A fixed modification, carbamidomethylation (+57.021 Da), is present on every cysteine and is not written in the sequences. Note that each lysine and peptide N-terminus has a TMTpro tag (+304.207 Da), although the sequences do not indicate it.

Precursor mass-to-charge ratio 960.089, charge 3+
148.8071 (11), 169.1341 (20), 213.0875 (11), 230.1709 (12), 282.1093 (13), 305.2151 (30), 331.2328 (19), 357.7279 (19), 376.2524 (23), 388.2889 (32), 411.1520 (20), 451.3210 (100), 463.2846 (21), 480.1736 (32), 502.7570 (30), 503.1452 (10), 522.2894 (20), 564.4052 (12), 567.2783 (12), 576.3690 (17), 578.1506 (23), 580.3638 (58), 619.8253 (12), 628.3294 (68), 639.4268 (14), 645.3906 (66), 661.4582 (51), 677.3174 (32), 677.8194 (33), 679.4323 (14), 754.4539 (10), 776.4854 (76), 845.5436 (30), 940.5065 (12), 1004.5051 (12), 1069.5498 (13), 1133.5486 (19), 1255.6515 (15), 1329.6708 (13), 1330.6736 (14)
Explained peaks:
y1 +K 451.3210
y2 +E 580.3638
y3 +V 679.4323
y4 +P 776.4854
b1 +A 376.2524
b2 +S 463.2846
b3 +L 576.3690
y9-H3PO4++ 677.3174
b4-H3PO4 645.3906
b7-H3PO4 1004.5051
b8-H3PO4 1133.5486
b10-H3PO4 1329.6708
int. PD 213.0875
whole tag 305.2151
y9-H3PO4++ iso1 677.8194
b10-H3PO4 iso1 1330.6736
Best hit: ASLS[+79.9663]PM[+15.9949]DEPVPDS[+79.9663]ES[+79.9663]PVEK
Est. probability: 0.98
Alternative assignments: none
Explained intensity: 51% | Stretches of unproven order: S4-S15

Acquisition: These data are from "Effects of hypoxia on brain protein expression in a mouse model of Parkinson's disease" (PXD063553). The sample derives from Mus musculus. The study tests whether chronic continuous hypoxia (11% oxygen) prevents neurodegeneration in a mouse Parkinson's disease model made by intrastriatal injection of alpha-synuclein preformed fibrils, with alpha-synuclein monomer as the control. Substantia nigra proteomes and phosphoproteomes from four groups (monomer or fibril injection, each under normoxia or hypoxia) were quantified by TMTpro multiplexing. The sample: strain: C57BL/6J; material: substantia nigra; extract: phosphopeptide enrichment (Fe-NTA); method: TMTpro multiplex, Orbitrap LC-MS/MS; mixed conditions: alpha-synuclein monomer or preformed fibril injection, normoxia (21% oxygen) or hypoxia (11% oxygen). Enzyme: trypsin. The fragments were produced by HCD.